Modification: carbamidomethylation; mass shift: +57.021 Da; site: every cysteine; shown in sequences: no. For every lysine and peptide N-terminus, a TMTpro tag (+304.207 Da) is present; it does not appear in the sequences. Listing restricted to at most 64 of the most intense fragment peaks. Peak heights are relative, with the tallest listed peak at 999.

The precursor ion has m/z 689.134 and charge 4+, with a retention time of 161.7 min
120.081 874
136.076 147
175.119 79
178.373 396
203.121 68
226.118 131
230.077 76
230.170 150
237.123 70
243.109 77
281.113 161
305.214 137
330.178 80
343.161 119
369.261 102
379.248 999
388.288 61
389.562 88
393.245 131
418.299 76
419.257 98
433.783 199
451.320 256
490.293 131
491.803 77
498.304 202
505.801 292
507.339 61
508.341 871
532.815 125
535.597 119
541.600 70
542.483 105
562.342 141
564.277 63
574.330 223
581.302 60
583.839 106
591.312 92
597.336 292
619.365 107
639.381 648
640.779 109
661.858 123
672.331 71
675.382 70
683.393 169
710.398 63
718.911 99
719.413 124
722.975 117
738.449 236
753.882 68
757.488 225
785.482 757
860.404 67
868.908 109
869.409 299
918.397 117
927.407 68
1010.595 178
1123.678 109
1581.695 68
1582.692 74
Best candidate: NAIS[Dehydrated]LPQLNQATYDSLVMGK (40%)
What each peak is: 136.076 [Y immonium] | 305.214 [intact tag] | 419.257 [b1] | 451.320 [y1] | 490.293 [b2] | 508.341 [y2] | 581.302 [internal PQLNQ] | 639.381 [y3] | 738.449 [y4] | 757.488 [a5] | 785.482 [b5] | 1010.595 [b7] | 1123.678 [b8]

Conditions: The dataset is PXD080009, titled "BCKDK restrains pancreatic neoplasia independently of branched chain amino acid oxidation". The biological source of the sample is Mus musculus. Mouse pancreas tissue from a KRAS G12D PanIN model was analysed to study the role of BCKDK and BCKDH complex loss in pancreatic neoplasia. Phosphopeptides were enriched and quantified with TMT 16-plex labelling. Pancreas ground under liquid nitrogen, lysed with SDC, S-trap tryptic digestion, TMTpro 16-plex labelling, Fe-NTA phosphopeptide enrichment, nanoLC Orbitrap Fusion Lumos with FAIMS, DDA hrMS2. Protein cleavage by trypsin. Instrument: Orbitrap Fusion Lumos; fragmentation: HCD.